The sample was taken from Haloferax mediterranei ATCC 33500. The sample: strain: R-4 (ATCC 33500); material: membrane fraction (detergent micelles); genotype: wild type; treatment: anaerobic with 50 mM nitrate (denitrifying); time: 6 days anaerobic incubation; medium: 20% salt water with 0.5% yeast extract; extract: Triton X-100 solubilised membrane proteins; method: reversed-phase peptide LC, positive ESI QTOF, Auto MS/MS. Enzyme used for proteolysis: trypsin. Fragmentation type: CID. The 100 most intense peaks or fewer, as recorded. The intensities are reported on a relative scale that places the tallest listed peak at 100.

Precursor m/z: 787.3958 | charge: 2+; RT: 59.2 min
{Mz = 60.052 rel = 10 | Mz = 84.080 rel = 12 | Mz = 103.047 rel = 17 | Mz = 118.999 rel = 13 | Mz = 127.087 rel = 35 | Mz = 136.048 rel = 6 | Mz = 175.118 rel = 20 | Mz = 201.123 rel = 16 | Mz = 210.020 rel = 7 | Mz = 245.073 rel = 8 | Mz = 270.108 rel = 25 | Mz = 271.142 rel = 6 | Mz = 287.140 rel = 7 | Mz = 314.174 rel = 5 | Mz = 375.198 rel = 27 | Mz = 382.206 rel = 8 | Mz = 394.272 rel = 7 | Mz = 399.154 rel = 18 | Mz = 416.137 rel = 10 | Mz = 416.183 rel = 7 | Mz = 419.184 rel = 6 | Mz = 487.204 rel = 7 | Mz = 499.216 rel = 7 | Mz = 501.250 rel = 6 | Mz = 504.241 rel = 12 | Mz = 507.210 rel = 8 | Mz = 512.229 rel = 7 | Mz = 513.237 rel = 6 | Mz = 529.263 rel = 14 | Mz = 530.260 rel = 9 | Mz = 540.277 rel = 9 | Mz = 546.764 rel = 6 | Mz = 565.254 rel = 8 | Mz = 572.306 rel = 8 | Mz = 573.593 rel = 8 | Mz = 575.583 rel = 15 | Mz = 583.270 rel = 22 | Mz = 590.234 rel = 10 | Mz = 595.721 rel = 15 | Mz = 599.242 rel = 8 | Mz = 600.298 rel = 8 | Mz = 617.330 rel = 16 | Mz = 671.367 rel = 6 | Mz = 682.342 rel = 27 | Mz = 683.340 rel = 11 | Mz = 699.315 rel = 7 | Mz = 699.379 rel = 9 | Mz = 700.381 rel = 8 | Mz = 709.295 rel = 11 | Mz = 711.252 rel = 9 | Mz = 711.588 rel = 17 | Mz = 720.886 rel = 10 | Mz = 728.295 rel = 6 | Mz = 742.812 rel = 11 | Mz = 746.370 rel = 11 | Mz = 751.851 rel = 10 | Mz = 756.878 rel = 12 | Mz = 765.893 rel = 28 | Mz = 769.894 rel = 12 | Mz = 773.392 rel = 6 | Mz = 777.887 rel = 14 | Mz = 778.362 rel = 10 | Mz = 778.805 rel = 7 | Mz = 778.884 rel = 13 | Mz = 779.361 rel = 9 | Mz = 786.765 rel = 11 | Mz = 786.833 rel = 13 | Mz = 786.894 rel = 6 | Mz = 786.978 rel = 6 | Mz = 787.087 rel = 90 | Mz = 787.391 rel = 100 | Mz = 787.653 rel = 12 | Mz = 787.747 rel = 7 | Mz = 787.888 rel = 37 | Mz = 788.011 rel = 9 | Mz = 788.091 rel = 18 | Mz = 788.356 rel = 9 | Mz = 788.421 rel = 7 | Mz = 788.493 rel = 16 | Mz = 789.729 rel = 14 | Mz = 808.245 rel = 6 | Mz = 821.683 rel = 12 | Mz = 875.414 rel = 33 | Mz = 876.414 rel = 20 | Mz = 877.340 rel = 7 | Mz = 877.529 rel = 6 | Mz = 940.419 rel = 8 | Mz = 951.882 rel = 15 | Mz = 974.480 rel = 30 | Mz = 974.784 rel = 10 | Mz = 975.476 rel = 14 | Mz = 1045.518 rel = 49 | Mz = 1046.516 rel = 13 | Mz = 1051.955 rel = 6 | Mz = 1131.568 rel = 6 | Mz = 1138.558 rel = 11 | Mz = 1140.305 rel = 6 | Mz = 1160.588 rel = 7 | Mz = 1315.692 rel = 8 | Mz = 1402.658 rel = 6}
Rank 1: K(+43.01)DELAVEELEAER
Posterior probability: 60%
Close rivals: (+43.01)-KDELAVEELEAER (prob. 30%)
Same sequence; the site is what is uncertain.
Source protein: Membrane protease subunit, stomatin/prohibitin (hflC, I3R0Y1) | Taxon: Haloferax mediterranei | Observed mass: 1572.777 Da
Annotated peaks, taking the likeliest candidate:
mz,ion
175.12,y1 +R
375.20,y3 +AE
504.24,y4 +E
617.33,y5 +L
746.37,y6 +E
875.41,y7 +E
974.48,y8 +V
1045.52,y9 +A
1402.66,y12 +DEL
287.14,b2 +K(+43.01)D
416.18,b3 +E
529.26,b4 +L
600.30,b5 +A
699.38,b6 +V
270.11,b2-NH3
399.15,b3-NH3
512.23,b4-NH3
583.27,b5-NH3
682.34,b6-NH3
940.42,b8-NH3
572.31,a5
787.39,precursor^2+
314.17,internal ELA
683.34,b6-NH3 13C
700.38,b6 13C
787.89,precursor^2+ 13C
876.41,y7 13C
975.48,y8 13C
1046.52,y9 13C